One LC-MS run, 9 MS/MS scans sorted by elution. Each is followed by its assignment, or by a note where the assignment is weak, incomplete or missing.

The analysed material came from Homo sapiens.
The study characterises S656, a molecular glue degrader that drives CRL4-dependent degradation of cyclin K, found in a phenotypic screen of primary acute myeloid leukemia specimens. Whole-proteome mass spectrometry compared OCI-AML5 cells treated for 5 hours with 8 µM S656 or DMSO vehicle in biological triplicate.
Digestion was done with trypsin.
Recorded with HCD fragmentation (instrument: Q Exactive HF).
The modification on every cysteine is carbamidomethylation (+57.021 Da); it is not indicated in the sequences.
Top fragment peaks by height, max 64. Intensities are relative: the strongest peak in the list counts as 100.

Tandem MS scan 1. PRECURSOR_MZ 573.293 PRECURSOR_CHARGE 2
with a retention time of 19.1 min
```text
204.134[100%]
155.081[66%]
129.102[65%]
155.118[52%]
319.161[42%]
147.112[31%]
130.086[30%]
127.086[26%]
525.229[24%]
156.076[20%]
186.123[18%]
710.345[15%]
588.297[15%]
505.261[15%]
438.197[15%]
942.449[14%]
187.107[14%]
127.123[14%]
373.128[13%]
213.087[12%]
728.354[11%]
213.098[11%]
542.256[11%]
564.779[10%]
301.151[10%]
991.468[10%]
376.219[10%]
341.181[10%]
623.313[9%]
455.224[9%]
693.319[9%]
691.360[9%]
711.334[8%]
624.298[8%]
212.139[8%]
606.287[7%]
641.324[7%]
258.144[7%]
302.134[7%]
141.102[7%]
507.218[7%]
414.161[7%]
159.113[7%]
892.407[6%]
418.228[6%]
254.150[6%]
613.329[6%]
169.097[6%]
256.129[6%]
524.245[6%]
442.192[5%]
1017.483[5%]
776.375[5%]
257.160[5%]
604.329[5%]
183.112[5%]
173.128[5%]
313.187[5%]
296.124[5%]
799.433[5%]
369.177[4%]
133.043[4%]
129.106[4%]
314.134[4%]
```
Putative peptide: [+26.0157]-KGENSVSVDGK
Reliability: fairly confident
Modifications: an acetaldehyde adduct on the N-terminus
Protein match: AP-3 complex subunit delta-1 (AP3D1, O14617)
Organism: Homo sapiens
Fragment assignments: 127.123 = a1+; 129.102 = y1-H2O+; 130.086 = y1-NH3+; 147.112 = y1+; 155.118 = b1+; 186.123 = y2-H2O+; 187.107 = y2-NH3+; 204.134 = y2+; 212.139 = b2+; 301.151 = y3-H2O+; 302.134 = y3-NH3+; 313.187 = a3+; 319.161 = y3+; 341.181 = b3+; 418.228 = y4+; 438.197 = b4-NH3+; 455.224 = b4+; 505.261 = y5+; 524.245 = b5-H2O+; 525.229 = b5-NH3+; 542.256 = b5+; 564.779 = p-NH3++; 604.329 = y6+; 613.329 = a6+; 623.313 = b6-H2O+; 624.298 = b6-NH3+; 641.324 = b6+; 691.360 = y7+; 710.345 = b7-H2O+; 711.334 = b7-NH3+; 728.354 = b7+; 942.449 = b9+; 991.468 = y10+

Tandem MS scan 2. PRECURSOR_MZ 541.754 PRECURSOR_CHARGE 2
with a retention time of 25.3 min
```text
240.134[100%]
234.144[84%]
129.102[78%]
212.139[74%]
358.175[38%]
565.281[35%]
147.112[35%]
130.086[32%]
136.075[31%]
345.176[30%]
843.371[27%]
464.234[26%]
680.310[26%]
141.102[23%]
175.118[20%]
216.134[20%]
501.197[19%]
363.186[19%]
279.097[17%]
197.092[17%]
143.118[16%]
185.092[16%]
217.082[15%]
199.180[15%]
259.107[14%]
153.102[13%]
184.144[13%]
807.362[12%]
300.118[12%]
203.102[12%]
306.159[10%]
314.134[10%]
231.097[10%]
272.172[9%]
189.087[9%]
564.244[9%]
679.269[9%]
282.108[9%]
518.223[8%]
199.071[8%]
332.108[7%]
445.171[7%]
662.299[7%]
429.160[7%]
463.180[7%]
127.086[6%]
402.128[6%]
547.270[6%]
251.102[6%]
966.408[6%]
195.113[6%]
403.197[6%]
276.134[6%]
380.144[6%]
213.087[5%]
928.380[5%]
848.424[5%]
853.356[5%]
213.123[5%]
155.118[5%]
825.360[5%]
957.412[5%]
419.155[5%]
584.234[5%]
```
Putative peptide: [+26.0157]-VNYDTTESK
Reliability: fairly confident
Modifications: an acetaldehyde adduct on the N-terminus
Protein match: U1 small nuclear ribonucleoprotein 70 kDa (SNRNP70, P08621)
Organism: Homo sapiens
Fragment assignments: 129.102 = y1-H2O+; 130.086 = y1-NH3+; 136.075 = imm. Y; 147.112 = y1+; 185.092 = int. TT-H2O; 189.087 = int. DT-CO; 199.071 = int. DT-H2O; 203.102 = int. TT; 212.139 = a2+; 213.087 = int. TE-H2O; 216.134 = y2-H2O+; 217.082 = int. DT; 231.097 = int. TE; 234.144 = y2+; 240.134 = b2+; 251.102 = int. YD-CO; 279.097 = int. YD; 345.176 = y3-H2O+; 363.186 = y3+; 380.144 = int. YDT; 403.197 = b3+; 464.234 = y4+; 501.197 = b4-NH3+; 518.223 = b4+; 547.270 = y5-H2O+; 565.281 = y5+; 662.299 = y6-H2O+; 680.310 = y6+; 825.360 = y7-H2O+; 843.371 = y7+; 957.412 = y8+

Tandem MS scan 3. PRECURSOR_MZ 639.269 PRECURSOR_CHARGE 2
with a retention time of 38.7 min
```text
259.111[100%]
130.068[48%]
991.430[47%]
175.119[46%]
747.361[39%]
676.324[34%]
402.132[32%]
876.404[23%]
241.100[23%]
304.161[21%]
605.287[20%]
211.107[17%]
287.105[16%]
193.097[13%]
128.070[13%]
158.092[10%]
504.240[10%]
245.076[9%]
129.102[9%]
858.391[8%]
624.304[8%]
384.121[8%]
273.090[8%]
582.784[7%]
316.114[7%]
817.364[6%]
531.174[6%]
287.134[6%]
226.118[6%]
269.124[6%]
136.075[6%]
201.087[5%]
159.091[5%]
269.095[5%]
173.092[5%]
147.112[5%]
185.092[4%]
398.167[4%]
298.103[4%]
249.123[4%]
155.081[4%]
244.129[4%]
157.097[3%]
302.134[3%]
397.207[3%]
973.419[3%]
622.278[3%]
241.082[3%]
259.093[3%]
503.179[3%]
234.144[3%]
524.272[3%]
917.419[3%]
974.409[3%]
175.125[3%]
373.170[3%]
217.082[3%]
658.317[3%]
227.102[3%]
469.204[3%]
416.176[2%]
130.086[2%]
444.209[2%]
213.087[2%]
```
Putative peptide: [+26.0157]-EMDEAATAEER
Reliability: fairly confident
Modifications: an acetaldehyde adduct on the N-terminus
Protein match: Eukaryotic translation initiation factor 4 gamma 1 (EIF4G1, Q04637)
Organism: Homo sapiens
Fragment assignments: 128.070 = a1+; 155.081 = int. AT-H2O; 158.092 = y1-NH3+; 173.092 = int. AT; 175.119 = y1+; 201.087 = int. EA; 217.082 = int. DE-CO; 226.118 = int. AAT-H2O; 241.082 = int. EE-H2O; 244.129 = int. AAT; 245.076 = int. DE; 259.093 = int. EE; 259.111 = a2+; 269.095 = b2-H2O+; 287.105 = b2+; 287.134 = y2-NH3+; 298.103 = int. DEA-H2O; 302.134 = int. TAE; 304.161 = y2+; 316.114 = int. DEA; 373.170 = int. EAAT; 384.121 = b3-H2O+; 402.132 = b3+; 416.176 = y3-NH3+; 503.179 = a4+; 504.240 = y4+; 531.174 = b4+; 605.287 = y5+; 658.317 = y6-H2O+; 676.324 = y6+; 747.361 = y7+; 858.391 = y8-H2O+; 876.404 = y8+; 973.419 = y9-H2O+; 974.409 = y9-NH3+; 991.430 = y9+

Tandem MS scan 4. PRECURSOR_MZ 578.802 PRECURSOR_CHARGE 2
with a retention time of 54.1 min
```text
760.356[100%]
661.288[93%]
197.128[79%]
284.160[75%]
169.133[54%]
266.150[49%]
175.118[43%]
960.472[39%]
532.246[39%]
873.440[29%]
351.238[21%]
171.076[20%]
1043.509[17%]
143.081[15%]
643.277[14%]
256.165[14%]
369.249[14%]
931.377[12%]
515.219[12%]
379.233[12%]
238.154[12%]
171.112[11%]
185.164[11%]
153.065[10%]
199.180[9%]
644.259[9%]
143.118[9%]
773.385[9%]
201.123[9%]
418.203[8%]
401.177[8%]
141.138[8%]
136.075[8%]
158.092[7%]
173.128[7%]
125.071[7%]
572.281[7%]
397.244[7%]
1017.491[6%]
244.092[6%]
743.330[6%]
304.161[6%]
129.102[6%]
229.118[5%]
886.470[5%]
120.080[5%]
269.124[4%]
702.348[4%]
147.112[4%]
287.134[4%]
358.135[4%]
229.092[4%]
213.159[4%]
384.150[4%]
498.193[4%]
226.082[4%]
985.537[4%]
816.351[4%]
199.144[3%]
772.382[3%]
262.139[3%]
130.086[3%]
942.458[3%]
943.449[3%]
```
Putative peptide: [+26.0157]-LGSLVENNER
Reliability: leaning
Fragment assignments: 158.092 = y1-NH3+; 169.133 = a2+; 173.128 = int. SL-CO; 175.118 = y1+; 185.164 = int. LV-CO; 197.128 = b2+; 201.123 = int. SL; 213.159 = int. LV; 226.082 = int. EN-H2O; 229.092 = int. NN; 229.118 = int. VE; 244.092 = int. EN; 256.165 = a3+; 266.150 = b3-H2O+; 284.160 = b3+; 287.134 = y2-NH3+; 304.161 = y2+; 358.135 = int. ENN; 369.249 = a4+; 379.233 = b4-H2O+; 397.244 = b4+; 401.177 = y3-NH3+; 418.203 = y3+; 515.219 = y4-NH3+; 532.246 = y4+; 643.277 = y5-H2O+; 644.259 = y5-NH3+; 661.288 = y5+; 743.330 = y6-NH3+; 760.356 = y6+; 873.440 = y7+; 942.458 = y8-H2O+; 943.449 = y8-NH3+; 960.472 = y8+; 1017.491 = y9+

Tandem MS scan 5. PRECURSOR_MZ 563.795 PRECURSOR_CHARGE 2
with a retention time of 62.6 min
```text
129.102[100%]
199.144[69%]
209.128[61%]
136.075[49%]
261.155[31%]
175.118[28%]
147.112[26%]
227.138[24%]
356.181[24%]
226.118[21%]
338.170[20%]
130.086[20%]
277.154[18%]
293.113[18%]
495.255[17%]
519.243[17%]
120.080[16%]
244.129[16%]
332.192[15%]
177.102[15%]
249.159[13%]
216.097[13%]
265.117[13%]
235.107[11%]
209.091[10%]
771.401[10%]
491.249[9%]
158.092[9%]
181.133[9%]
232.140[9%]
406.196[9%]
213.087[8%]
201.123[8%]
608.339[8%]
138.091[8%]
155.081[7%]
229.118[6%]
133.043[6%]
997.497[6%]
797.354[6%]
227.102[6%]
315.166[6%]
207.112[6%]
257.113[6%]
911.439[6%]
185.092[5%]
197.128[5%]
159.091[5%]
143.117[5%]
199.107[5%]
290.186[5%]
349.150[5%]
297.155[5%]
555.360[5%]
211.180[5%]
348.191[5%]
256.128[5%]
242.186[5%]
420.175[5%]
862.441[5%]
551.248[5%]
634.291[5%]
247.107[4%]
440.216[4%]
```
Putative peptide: [+26.0157]-VTEYLYANK
Reliability: fairly confident
Modifications: an acetaldehyde adduct on the N-terminus
Protein match: NAD-dependent malic enzyme, mitochondrial (ME2, P23368)
Organism: Homo sapiens
Fragment assignments: 129.102 = y1-H2O+; 130.086 = y1-NH3+; 136.075 = imm. Y; 147.112 = y1+; 199.144 = a2+; 207.112 = int. YA-CO; 209.128 = b2-H2O+; 227.138 = b2+; 235.107 = int. YA; 244.129 = y2-NH3+; 249.159 = int. YL-CO; 261.155 = y2+; 265.117 = int. EY-CO; 277.154 = int. YL; 293.113 = int. EY; 315.166 = y3-NH3+; 332.192 = y3+; 338.170 = b3-H2O+; 348.191 = int. LYA; 349.150 = int. YAN; 356.181 = b3+; 406.196 = int. EYL; 440.216 = int. YLY; 491.249 = a4+; 495.255 = y4+; 519.243 = b4+; 608.339 = y5+; 771.401 = y6+

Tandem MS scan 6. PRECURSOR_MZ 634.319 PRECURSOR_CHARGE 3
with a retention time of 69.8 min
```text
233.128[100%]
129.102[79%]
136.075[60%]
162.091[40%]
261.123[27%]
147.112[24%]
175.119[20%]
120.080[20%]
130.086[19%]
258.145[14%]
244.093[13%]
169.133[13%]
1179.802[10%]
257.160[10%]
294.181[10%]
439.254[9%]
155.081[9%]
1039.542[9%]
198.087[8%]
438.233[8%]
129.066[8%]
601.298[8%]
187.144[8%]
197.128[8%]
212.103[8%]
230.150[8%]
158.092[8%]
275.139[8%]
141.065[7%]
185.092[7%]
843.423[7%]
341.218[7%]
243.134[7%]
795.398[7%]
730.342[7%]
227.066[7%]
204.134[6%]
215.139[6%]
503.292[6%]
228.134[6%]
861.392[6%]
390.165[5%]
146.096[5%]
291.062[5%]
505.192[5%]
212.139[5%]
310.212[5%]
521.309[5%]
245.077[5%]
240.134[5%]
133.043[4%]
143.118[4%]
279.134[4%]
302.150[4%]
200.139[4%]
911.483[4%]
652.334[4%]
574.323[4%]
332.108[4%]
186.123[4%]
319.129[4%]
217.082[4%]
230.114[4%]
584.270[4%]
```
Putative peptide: [+26.0157]-AYEDQTKPVLEYYQK
Reliability: fairly confident
Modifications: an acetaldehyde adduct on the N-terminus
Protein match: GTP:AMP phosphotransferase AK3, mitochondrial (AK3, Q9UIJ7)
Organism: Homo sapiens
Fragment assignments: 129.102 = y1-H2O+; 130.086 = y1-NH3+; 136.075 = imm. Y; 147.112 = y1+; 233.128 = a2+; 257.160 = y2-H2O+; 258.145 = y2-NH3+; 261.123 = b2+; 310.212 = int. PVL; 390.165 = b3+; 438.233 = y3+; 439.254 = int. PVLE; 505.192 = b4+; 584.270 = y4-NH3+; 601.298 = y4+; 730.342 = y5+; 843.423 = y6+; 1039.542 = y8+

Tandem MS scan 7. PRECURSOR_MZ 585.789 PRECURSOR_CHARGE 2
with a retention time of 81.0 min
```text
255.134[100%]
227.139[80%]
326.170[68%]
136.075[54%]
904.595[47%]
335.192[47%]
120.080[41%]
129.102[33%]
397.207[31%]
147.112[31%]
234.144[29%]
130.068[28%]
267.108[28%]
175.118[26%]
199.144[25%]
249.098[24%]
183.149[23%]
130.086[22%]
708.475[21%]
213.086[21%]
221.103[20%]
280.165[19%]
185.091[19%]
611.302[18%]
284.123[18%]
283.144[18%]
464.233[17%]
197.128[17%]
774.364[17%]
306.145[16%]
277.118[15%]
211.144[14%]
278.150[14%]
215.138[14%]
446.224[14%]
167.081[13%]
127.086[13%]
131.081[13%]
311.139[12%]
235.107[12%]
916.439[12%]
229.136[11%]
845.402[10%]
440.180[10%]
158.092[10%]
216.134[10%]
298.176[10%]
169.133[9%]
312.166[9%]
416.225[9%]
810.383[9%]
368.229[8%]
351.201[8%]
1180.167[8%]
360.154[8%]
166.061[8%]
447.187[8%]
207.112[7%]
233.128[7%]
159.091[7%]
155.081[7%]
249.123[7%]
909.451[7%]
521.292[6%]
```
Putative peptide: [+26.0157]-IDAAYFETSK
Reliability: fairly confident
Modifications: an acetaldehyde adduct on the N-terminus
Protein match: Gamma-tubulin complex component 3 (TUBGCP3, Q96CW5)
Organism: Homo sapiens
Fragment assignments: 120.080 = imm. F; 129.102 = y1-H2O+; 130.086 = y1-NH3+; 136.075 = imm. Y; 147.112 = y1+; 207.112 = int. AY-CO; 216.134 = y2-H2O+; 227.139 = a2+; 234.144 = y2+; 235.107 = int. AY; 249.123 = int. FE-CO; 255.134 = b2+; 277.118 = int. FE; 283.144 = int. YF-CO; 298.176 = a3+; 306.145 = int. AAY; 311.139 = int. YF; 326.170 = b3+; 335.192 = y3+; 397.207 = b4+; 440.180 = int. YFE; 446.224 = y4-H2O+; 464.233 = y4+; 611.302 = y5+; 774.364 = y6+; 845.402 = y7+; 916.439 = y8+

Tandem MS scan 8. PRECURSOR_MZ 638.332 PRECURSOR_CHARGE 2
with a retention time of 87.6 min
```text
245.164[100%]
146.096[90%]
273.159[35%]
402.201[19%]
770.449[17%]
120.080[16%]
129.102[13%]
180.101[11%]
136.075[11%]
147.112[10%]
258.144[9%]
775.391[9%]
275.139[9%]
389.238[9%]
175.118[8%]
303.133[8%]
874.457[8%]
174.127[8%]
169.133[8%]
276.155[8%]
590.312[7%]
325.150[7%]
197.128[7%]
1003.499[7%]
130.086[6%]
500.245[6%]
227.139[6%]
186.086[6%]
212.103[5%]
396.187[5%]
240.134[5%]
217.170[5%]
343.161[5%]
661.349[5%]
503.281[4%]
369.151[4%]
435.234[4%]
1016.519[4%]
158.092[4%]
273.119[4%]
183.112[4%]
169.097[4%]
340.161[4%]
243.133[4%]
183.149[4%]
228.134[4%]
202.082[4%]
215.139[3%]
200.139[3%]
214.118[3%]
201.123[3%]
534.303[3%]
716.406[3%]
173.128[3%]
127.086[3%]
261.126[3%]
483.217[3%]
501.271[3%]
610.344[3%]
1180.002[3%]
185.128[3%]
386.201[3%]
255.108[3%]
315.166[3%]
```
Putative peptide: [+26.0157]-VFEVNASNLEK
Reliability: fairly confident
Modifications: an acetaldehyde adduct on the N-terminus
Protein match: Leucine--tRNA ligase, cytoplasmic (LARS1, Q9P2J5)
Organism: Homo sapiens
Fragment assignments: 120.080 = imm. F; 129.102 = y1-H2O+; 130.086 = y1-NH3+; 147.112 = y1+; 158.092 = int. NA-CO; 186.086 = int. NA; 200.139 = int. NL-CO; 202.082 = int. SN; 214.118 = int. VN; 215.139 = int. LE-CO; 228.134 = int. NL; 243.133 = int. LE; 245.164 = a2+; 255.108 = int. NAS-H2O; 258.144 = y2-H2O+; 273.119 = int. NAS; 273.159 = b2+; 276.155 = y2+; 315.166 = int. SNL; 325.150 = int. EVN-H2O; 343.161 = int. EVN; 386.201 = int. ASNL; 389.238 = y3+; 402.201 = b3+; 501.271 = b4+; 503.281 = y4+; 590.312 = y5+; 661.349 = y6+; 775.391 = y7+; 874.457 = y8+; 1003.499 = y9+

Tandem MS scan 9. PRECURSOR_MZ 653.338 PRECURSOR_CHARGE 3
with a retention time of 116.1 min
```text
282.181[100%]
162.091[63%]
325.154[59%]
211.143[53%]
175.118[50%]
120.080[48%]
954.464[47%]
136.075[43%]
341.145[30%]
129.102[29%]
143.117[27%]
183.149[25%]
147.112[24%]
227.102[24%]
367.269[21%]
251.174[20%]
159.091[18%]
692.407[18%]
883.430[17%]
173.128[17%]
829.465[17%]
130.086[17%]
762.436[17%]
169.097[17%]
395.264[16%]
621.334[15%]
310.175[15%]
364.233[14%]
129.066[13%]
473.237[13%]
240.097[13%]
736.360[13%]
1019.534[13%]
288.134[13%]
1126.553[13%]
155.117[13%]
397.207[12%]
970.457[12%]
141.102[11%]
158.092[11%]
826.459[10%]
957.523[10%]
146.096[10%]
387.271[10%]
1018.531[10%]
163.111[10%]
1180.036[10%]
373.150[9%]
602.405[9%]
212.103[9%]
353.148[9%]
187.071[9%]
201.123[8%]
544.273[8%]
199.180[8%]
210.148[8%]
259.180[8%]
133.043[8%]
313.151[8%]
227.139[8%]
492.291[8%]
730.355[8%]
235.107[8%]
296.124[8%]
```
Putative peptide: [+26.0157]-LAALPENPPAIDWAYYK
Reliability: fairly confident
Modifications: an acetaldehyde adduct on the N-terminus
Protein match: ATP synthase peripheral stalk subunit d, mitochondrial (ATP5PD, O75947)
Organism: Homo sapiens
Fragment assignments: 129.102 = y1-H2O+; 130.086 = y1-NH3+; 136.075 = imm. Y; 147.112 = y1+; 159.091 = imm. W; 183.149 = a2+; 211.143 = b2+; 282.181 = b3+; 310.175 = y2+; 341.145 = int. PEN; 367.269 = a4+; 373.150 = int. DWA; 395.264 = b4+; 397.207 = int. PAID; 473.237 = y3+; 544.273 = y4+; 730.355 = y5+; 1126.553 = y9+